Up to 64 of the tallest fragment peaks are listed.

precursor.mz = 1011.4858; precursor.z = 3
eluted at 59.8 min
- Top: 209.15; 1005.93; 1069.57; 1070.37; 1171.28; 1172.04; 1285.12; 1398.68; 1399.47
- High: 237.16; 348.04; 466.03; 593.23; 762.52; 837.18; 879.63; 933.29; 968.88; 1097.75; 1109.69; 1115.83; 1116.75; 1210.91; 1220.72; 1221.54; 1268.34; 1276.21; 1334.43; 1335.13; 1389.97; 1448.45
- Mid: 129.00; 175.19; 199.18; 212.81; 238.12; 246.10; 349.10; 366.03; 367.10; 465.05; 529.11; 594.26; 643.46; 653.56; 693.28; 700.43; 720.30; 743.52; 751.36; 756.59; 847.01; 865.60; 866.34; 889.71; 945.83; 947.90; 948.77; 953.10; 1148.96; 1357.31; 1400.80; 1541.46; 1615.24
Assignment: HVEVQVFGDQHGNAVYLFERDCSVQR
Conf.: 90%
Modified residues: none | Elemental formula: C132H198N40O41S | Calculated monoisotopic mass: 3031.4359 Da | Error: -0.1 ppm | Matched intensity: 28% | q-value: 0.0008 | Neutral mass: 3031.436 Da | Order not shown by the fragments: G8-Q25
What each peak is: 175.19 (y1), 1097.75 (y19^2+), 1171.28 (y20^2+), 1220.72 (y21^2+), 1334.43 (y23^2+), 1398.68 (y24^2+), 1448.45 (y25^2+), 237.16 (b2), 366.03 (b3), 465.05 (b4), 593.23 (b5), 348.04 (b3-H2O), 209.15 (a2)

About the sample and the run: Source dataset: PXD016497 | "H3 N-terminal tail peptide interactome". The origin of the sample is Xenopus laevis. Experimental condition: material: egg extract; extract: biotinylated H3.3 N-terminal tail peptide pull-down, streptavidin beads. The peptides come from proteins digested with trypsin. The instrument in this experiment was Orbitrap Fusion; ions were fragmented by HCD. Fragment masses are of low resolution, good to about 0.5 m/z.